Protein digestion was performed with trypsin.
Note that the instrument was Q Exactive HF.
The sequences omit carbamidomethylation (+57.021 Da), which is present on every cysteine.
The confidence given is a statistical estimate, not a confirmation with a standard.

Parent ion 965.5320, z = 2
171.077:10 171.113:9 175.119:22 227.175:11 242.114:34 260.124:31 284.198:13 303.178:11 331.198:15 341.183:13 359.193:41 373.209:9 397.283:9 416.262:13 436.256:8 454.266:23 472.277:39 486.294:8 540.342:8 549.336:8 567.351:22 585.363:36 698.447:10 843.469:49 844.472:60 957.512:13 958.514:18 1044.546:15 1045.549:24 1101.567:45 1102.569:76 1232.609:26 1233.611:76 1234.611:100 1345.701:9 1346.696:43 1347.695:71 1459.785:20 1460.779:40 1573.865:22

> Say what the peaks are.
ion	m/z
b2-H2O	171.077
int. AV	171.113
y1	175.119
int. LL	227.175
b3-H2O	242.114
b3	260.124
int. AVL	284.198
y2	303.178
a4	331.198
b4-H2O	341.183
b4	359.193
int. AVLL	397.283
y3	416.262
b5-H2O	454.266
b5	472.277
b6-H2O	567.351
b6	585.363
b7	698.447
y8	843.469
y9	957.512
y10	1044.546
y11	1101.567
y12	1232.609
y13	1345.701

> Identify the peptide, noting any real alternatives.
STAVLLIMGSNPSGSVLQR
Confidence: 0.99